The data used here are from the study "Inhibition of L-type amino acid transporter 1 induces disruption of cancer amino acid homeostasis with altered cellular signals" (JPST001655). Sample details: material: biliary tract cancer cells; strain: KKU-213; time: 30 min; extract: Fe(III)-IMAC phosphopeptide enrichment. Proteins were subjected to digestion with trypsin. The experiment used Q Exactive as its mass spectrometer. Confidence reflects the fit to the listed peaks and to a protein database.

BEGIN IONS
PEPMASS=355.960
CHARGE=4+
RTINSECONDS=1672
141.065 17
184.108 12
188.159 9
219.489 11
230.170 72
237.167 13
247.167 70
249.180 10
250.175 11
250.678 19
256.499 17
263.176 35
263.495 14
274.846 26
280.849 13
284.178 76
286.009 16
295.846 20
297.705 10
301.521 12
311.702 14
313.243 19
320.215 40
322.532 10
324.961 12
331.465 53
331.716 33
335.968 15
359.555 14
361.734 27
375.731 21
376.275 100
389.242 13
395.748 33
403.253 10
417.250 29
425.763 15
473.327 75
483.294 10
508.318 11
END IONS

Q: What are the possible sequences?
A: [+229.1629]-RRPQT[+79.9663]PK[+229.1629]
ID confidence: high

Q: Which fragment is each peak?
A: y1 376.28, y2 473.33, tag ion 230.17, precursor-H3PO4⁴⁺ 331.47, b3²⁺ 320.22, b2-NH3²⁺ 263.18, precursor-H3PO4⁴⁺ iso1 331.72, b4-NH3²⁺ 375.73, b4³⁺ 256.50, b5-H3PO4²⁺ 425.76, b3-NH3²⁺ 311.70, y2²⁺ 237.17

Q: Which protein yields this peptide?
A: Proliferation marker protein Ki-67 (MKI67, P46013), residues 1331 to 1337.